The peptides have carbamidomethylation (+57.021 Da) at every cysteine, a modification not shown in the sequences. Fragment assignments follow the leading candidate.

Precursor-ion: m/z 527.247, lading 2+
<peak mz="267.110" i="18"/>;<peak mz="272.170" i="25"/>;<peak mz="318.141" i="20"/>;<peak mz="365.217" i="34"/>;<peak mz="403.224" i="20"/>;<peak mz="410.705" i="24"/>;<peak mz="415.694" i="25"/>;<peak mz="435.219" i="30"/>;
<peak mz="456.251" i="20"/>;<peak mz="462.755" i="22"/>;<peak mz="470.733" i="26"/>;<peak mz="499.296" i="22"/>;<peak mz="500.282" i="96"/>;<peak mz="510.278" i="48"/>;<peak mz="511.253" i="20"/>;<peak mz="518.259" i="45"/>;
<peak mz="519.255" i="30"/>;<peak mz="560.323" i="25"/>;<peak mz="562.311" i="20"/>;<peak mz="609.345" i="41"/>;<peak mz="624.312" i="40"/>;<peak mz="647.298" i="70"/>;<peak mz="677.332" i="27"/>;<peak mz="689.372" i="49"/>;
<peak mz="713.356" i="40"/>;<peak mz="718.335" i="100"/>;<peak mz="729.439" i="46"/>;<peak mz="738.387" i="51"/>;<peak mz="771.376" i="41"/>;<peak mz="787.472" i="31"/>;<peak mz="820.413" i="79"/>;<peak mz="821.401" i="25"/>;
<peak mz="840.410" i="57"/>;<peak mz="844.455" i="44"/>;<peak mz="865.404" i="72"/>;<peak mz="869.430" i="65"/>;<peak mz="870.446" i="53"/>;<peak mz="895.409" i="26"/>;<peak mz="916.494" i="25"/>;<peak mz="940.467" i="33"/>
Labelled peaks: 518.259: y4 | 647.298: y5 +E | 718.335: y6 +A | 865.404: y7 +F | 318.141: b3-H2O
Likeliest peptide: STFAEDVER (confidence 99%)
Theoretical neutral mass: 1052.4775 Da; Intensity explained: 19%; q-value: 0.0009; Neutral mass: 1052.479 Da; Residues the ladder does not order: S1-T2, D6-R9

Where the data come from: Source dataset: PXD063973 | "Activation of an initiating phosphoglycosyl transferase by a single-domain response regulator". Derived from Myxococcus xanthus DK 1622. Conditions of this sample: strain: DK1622 background; material: cells. The protease used was trypsin. Instrument and fragmentation method: Orbitrap Exploris 480, HCD.